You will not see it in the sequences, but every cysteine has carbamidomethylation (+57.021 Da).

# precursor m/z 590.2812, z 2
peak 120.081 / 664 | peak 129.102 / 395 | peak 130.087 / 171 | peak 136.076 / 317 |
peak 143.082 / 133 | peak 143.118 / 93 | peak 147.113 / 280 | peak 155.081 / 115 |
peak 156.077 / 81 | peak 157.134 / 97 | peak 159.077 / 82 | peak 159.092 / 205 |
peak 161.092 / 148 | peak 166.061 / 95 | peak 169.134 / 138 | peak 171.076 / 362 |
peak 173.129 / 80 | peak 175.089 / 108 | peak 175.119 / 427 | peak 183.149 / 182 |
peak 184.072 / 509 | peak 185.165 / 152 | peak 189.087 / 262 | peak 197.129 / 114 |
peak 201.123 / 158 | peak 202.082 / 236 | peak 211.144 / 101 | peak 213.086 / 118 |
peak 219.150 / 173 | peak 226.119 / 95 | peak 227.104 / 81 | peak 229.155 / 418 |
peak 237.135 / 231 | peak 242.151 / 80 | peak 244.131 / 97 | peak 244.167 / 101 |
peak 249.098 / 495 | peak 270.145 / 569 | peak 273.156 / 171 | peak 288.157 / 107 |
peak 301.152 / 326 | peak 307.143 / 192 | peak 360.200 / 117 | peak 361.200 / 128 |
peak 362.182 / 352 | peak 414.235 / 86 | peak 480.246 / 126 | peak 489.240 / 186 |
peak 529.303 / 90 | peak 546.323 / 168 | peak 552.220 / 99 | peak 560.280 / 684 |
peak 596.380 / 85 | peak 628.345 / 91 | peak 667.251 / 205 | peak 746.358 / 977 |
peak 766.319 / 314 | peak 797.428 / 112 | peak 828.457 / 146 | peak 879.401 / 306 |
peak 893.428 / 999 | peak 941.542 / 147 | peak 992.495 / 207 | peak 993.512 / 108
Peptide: [Carbamyl]-SAVIVDNMCK
Confidence in the match: highly likely, 85%
PTMs: carbamylation on the N-terminus | Molecular formula: C47H82N14O17S2 | Theoretical neutral mass: 1178.5424 Da | Precursor error: +4.6 ppm | Intensity explained: 22% | Bonds covered: 7 of 9 | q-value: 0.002 | Precursor neutral mass: 1178.548 Da | Residues whose order the peaks leave open: S1-A2, N7-M8
Assigned peaks:
mz,ion
147.113,y1
307.143,y2
552.220,y4
667.251,y5
766.319,y6
879.401,y7
202.082,b2
301.152,b3
414.235,b4
129.102,y1-H2O
130.087,y1-NH3
184.072,b2-H2O
273.156,a3

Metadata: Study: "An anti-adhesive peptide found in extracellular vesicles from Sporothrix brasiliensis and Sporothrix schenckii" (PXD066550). The specimen is from Sporothrix sp. EVs lyophilized, bead-lysed in 8 M urea, reduced (DTT), alkylated (iodoacetamide), trypsin-digested, stage-tip desalted; nanoLC C18 90-min gradient on Orbitrap Exploris 480, DDA with HCD. The peptides result from digestion with trypsin. The fragmentation method was HCD, and the measurements were made on Orbitrap Exploris 480.